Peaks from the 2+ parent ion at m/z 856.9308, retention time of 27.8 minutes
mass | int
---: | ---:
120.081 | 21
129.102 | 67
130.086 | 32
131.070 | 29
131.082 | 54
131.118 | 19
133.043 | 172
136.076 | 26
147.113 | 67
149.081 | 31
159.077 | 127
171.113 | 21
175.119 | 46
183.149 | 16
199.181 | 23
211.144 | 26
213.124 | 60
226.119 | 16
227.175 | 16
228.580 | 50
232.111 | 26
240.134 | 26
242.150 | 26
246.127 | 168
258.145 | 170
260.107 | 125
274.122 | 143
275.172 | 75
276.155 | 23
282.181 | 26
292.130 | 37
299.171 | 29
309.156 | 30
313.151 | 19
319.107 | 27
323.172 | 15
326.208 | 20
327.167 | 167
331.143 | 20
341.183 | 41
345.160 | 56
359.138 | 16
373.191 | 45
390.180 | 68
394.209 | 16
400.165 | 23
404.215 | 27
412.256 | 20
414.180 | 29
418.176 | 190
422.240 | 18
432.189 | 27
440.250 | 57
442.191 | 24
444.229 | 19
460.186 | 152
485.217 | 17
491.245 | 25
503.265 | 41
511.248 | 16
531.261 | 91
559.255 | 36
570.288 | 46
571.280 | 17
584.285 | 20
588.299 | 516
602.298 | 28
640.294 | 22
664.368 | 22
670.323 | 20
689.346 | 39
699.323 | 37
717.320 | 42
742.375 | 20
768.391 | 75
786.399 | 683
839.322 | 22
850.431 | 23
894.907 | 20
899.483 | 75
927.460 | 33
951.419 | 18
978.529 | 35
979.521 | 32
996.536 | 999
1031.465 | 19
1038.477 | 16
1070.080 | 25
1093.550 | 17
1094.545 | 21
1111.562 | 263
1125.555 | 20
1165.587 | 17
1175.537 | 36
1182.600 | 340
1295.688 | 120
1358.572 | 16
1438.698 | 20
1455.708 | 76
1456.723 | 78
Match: SAVC(cam)IADPLPTPSQEK
Assignment confidence: high
PTMs: carbamidomethylation on C4 | Elemental formula: C73H121N19O26S | Calculated mass: 1711.8451 Da | Error: +1.1 ppm | Explained intensity: 80% | Bond coverage: 14 of 15 | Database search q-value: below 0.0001 | Taxon: Homo sapiens | Measured neutral mass: 1711.847 Da
Peaks accounted for:
| m/z | ion |
|---|---|
| 147.11 | y1 |
| 276.16 | y2 |
| 404.22 | y3 |
| 491.25 | y4 |
| 588.30 | y5 |
| 689.35 | y6 |
| 786.40 | y7 |
| 899.48 | y8 |
| 996.54 | y9 |
| 1111.56 | y10 |
| 1182.60 | y11 |
| 1295.69 | y12 |
| 1455.71 | y13 |
| 159.08 | b2 |
| 258.15 | b3 |
| 418.18 | b4 |
| 531.26 | b5 |
| 602.30 | b6 |
| 717.32 | b7 |
| 927.46 | b9 |
| 1125.56 | b11 |
| 129.10 | y1-18 |
| 130.09 | y1-17 |
| 570.29 | y5-18 |
| 768.39 | y7-18 |
| 978.53 | y9-18 |
| 1093.55 | y10-18 |
| 1094.55 | y10-17 |
| 1438.70 | y13-17 |
| 240.13 | b3-18 |
| 400.17 | b4-18 |
| 584.29 | b6-18 |
| 131.08 | a2 |
| 390.18 | a4 |
| 503.27 | a5 |
| 171.11 | int(AV) |
| 183.15 | int(PL-28) |
| 211.14 | int(PL) |
| 232.11 | int(VC(cam)-28) |
| 246.13 | int(C(cam)I-28) |
| 260.11 | int(VC(cam)) |
| 274.12 | int(C(cam)I) |
| 313.15 | int(PSQ) |
| 331.14 | int(AVC(cam)) |
| 345.16 | int(C(cam)IA) |
| 373.19 | int(VC(cam)I) |
| 442.19 | int(PSQE) |
| 444.23 | int(AVC(cam)I) |
| 460.19 | int(C(cam)IAD) |
| 511.25 | int(PTPSQ) |
| 640.29 | int(PTPSQE) |
| 133.04 | immonium C(cam) |
| 1456.72 | y13 M+1 |

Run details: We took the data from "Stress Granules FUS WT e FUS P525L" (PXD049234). Species of origin: Homo sapiens. The study characterises the protein content of stress granules in a neural human cell model carrying wild-type FUS or the ALS-linked FUS P525L mutant. Stress granules induced by arsenite were immunoprecipitated through GFP-tagged G3BP1, with beads-only controls, in triplicate. Sample details: material: stress granule immunoprecipitate; genotype: FUS wild type; treatment: anti-GFP pull-down (GFP-G3BP1); stress: sodium arsenite 0.5 mM. The enzyme used for digestion was trypsin. Spectra were recorded on Orbitrap Exploris 480 using HCD fragmentation.